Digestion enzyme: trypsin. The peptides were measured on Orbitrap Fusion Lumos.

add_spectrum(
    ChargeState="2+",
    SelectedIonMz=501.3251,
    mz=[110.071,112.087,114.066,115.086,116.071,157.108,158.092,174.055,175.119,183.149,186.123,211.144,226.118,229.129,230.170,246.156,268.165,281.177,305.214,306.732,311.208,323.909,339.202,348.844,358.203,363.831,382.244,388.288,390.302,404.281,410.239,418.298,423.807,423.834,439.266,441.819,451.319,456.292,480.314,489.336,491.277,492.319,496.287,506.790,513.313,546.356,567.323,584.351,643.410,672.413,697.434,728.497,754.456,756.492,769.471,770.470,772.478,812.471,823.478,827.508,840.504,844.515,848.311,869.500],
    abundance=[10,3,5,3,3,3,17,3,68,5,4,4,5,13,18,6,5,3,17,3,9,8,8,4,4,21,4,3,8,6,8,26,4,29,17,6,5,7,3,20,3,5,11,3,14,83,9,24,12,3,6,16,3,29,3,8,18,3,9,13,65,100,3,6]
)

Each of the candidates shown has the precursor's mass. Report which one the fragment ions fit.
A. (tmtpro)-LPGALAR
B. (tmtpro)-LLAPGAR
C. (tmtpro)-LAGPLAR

Candidate C. b and y ion matches: 6 for A, 5 for B and 10 for C.

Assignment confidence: 95%
Fragment matches:
* 546.356 = b3+
* 175.119 = y1+
* 756.492 = b5+
* 418.298 = b1+
* 584.351 = y6+
* 489.336 = b2+
* 158.092 = y1-NH3+
* 305.214 = tag ion
* 439.266 = y4-NH3+
* 728.497 = a5+
* 513.313 = y5+
* 229.129 = y2-NH3+
* 643.410 = b4+
* 496.287 = y5-NH3+
* 567.323 = y6-NH3+
* 339.202 = internal AGPL
* 390.302 = a1+
* 456.292 = y4+
* 246.156 = y2+
* 268.165 = internal GPL
* 183.149 = internal PL-CO
* 226.118 = internal AGP
* 492.319 = p-H2O++
* 211.144 = internal PL
* 112.087 = immonium R-NH3
* 157.108 = y1-H2O+